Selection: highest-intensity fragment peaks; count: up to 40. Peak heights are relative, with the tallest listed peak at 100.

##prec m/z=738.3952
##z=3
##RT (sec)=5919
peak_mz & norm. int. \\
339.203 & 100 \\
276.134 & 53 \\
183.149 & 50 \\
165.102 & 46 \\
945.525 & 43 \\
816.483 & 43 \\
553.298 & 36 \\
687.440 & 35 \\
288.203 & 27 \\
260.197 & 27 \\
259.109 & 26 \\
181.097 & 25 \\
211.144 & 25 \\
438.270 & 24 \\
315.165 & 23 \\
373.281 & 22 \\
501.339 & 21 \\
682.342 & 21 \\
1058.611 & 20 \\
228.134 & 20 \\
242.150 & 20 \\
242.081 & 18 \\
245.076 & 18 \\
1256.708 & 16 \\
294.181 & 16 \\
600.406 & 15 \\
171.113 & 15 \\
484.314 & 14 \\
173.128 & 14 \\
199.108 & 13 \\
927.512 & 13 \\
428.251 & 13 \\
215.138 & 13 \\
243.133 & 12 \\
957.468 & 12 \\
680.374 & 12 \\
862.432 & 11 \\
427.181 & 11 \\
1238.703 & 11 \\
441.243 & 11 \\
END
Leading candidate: FQPIQVDEPTLEESVQILK
Match confidence: firm, 99%
Mods: none
Formula: C100H161N23O33
Calculated mass: 2212.1627 Da
Cleavages seen: 10 of 18
From protein: Negative regulator of genetic competence ClpC/MecB (clpC, A0A0B6AUG9)
Protein positions: 335-353
Organism: Priestia megaterium
Order not fixed by the main ion series: F1-Q2, P3-E8, P9-T10, L18-K19
Fragment annotation: 260.197 = y2, 373.281 = y3, 501.339 = y4, 600.406 = y5, 687.440 = y6, 816.483 = y7, 945.525 = y8, 1058.611 = y9, 1256.708 = y11, 276.134 = b2, 957.468 = b8, 484.314 = y4-NH3, 927.512 = y8-H2O, 1238.703 = y11-H2O, 259.109 = b2-NH3, 315.165 = SVQ internal, 339.203 = QPI internal, 428.251 = SVQI internal, 438.270 = PIQV internal, 553.298 = PIQVD internal, 682.342 = PIQVDE internal

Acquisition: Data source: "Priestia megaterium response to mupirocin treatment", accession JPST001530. The sample material stems from Priestia megaterium NBRC 15308 = ATCC 14581. The sample: strain: NBRC 15308 (ATCC 14581). The digesting enzyme was trypsin. Source instrument: Q Exactive.